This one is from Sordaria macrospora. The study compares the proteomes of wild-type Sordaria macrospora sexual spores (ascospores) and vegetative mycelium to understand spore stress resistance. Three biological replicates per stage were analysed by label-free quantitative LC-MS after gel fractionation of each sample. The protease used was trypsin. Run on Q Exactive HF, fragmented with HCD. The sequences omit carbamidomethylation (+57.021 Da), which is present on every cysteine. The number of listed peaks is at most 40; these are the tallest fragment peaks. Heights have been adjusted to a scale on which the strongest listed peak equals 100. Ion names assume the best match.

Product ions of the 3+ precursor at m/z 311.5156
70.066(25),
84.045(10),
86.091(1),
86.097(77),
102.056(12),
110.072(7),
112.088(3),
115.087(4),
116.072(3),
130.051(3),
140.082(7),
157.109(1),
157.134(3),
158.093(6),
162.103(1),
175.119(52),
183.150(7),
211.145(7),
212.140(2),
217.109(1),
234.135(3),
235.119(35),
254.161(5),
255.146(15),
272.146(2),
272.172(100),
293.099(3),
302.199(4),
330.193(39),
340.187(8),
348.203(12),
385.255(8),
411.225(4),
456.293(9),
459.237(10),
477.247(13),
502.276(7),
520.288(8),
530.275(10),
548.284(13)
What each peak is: y1 +R = 175.119; y2 +P = 272.172; y3 +L = 385.255; y4 +A = 456.293; b2 +HP = 235.119; b3 +L = 348.203; b4 +E = 477.247; b5 +A = 548.284; y1-H2O = 157.109; y1-NH3 = 158.093; y2-H2O = 254.161; y2-NH3 = 255.146; b2-H2O = 217.109; b3-H2O = 330.193; b4-H2O = 459.237; b5-H2O = 530.275; a5 = 520.288; internal PL-CO = 183.150; internal PL = 211.145; internal PLE = 340.187; internal PLEA = 411.225; P immonium = 70.066; E-H2O immonium = 84.045; L/I immonium = 86.097; E immonium = 102.056; H immonium = 110.072; R-NH3 immonium = 112.088
Ranked matches: {"HPLEALPR": "99%"}
PTMs: none
Formula: C42H69N13O11
Precursor error: +1.1 ppm
Cleavages seen: 6 of 7
Organism: Sordaria macrospora
Residues the ladder does not order: H1-P2